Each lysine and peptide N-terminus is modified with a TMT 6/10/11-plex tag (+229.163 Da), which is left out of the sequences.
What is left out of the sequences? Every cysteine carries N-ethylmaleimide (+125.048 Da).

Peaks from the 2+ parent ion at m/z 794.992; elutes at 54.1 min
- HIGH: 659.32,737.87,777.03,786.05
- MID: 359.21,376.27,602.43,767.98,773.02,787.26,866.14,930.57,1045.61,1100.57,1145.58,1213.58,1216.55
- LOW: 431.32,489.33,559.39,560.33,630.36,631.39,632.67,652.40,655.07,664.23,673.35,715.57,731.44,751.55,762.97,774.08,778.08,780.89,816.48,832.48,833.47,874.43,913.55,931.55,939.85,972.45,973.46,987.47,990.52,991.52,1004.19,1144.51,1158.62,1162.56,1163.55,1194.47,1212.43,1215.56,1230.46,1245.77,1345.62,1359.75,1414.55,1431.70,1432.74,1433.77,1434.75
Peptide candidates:
  NSLDQSILLK | very high
Modifications: only the fixed ones | Intensity explained: 39% | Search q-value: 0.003 | Protein: Hexokinase-2 (Hk2, O08528) | Residues: 609-618
Peak labels: 376.27 (y1), 489.33 (y2), 602.43 (y3), 715.57 (y4), 930.57 (y6), 1045.61 (y7), 1158.62 (y8), 1245.77 (y9), 431.32 (b2), 659.32 (b4), 874.43 (b6), 987.47 (b7), 1100.57 (b8), 1213.58 (b9), 359.21 (y1-NH3), 913.55 (y6-NH3), 786.05 (prec-H2O^2), 931.55 (y6 isotope)

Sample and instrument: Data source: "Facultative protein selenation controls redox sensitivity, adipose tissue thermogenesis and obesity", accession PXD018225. Material from Mus musculus was analysed. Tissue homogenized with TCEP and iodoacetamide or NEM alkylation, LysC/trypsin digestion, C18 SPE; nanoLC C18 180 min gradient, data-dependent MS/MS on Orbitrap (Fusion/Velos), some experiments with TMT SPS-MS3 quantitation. Proteins were proteolysed with trypsin. Spectra from LTQ Orbitrap Velos, fragmentation method CID. Fragments were measured at unit resolution, so match them within 0.5 m/z.